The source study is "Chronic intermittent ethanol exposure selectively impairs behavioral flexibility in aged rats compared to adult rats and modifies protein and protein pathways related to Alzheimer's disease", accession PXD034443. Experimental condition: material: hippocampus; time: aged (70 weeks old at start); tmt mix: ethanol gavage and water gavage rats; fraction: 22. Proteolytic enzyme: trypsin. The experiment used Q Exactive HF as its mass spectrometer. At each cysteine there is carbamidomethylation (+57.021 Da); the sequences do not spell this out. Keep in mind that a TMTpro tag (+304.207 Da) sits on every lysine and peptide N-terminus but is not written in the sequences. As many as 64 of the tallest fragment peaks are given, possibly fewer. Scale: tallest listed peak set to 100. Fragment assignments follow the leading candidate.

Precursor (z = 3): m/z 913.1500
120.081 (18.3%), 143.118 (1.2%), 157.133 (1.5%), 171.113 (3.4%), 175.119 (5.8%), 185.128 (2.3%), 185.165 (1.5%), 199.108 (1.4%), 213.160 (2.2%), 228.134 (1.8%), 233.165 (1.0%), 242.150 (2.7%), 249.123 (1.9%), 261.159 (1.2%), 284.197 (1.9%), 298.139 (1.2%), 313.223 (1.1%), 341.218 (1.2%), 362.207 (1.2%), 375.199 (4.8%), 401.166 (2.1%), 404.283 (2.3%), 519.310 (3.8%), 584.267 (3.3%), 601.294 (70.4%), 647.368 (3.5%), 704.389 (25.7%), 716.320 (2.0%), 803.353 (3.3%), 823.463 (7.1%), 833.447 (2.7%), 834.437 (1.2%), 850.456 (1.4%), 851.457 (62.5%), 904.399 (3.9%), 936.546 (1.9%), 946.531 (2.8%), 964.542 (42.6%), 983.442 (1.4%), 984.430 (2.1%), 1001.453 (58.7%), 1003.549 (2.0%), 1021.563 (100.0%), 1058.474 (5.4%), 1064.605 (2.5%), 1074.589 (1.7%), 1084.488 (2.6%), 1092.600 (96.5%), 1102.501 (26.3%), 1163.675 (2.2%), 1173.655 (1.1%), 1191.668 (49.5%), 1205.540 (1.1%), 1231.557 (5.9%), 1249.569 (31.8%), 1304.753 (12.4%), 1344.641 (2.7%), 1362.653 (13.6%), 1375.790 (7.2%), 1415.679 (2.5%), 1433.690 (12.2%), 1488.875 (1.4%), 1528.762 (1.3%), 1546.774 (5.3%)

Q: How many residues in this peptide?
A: Its length is 23 residues.

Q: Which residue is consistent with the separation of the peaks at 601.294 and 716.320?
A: The interval measures 115.026 and matches aspartate (D), residue mass 115.027.

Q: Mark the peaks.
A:
immonium F: 120.081
internal LG-CO: 143.118
internal IA-CO: 157.133
internal LG: 171.113
y1: 175.119
internal IA: 185.128
internal VI-CO: 185.165
internal TP: 199.108
internal VI: 213.160
internal GAV: 228.134
internal FL-CO: 233.165
internal LGA: 242.150
internal FT: 249.123
internal FL: 261.159
internal AVI: 284.197
internal PEA: 298.139
internal LGAV: 341.218
internal LFT: 362.207
y3: 375.199
internal PTSD: 401.166
b1: 404.283
b2: 519.310
y5-NH3: 584.267
y5: 601.294
b3: 647.368
b4: 704.389
y6: 716.320
y7: 803.353
a5: 823.463
b5-H2O: 833.447
b5-NH3: 834.437
b5: 851.457
y8: 904.399
a6: 936.546
b6-H2O: 946.531
b6: 964.542
y9-H2O: 983.442
y9-NH3: 984.430
y9: 1001.453
b7-H2O: 1003.549
b7: 1021.563
a8: 1064.605
b8-H2O: 1074.589
y10-H2O: 1084.488
b8: 1092.600
y10: 1102.501
a9: 1163.675
b9-H2O: 1173.655
b9: 1191.668
y11-H2O: 1231.557
y11: 1249.569
b10: 1304.753
y12-H2O: 1344.641
y12: 1362.653
b11: 1375.790
y13-H2O: 1415.679
y13: 1433.690
b12: 1488.875
y14-H2O: 1528.762
y14: 1546.774

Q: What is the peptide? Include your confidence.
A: VDQGFLGAVIALFTPTSDPEAER
How sure: firm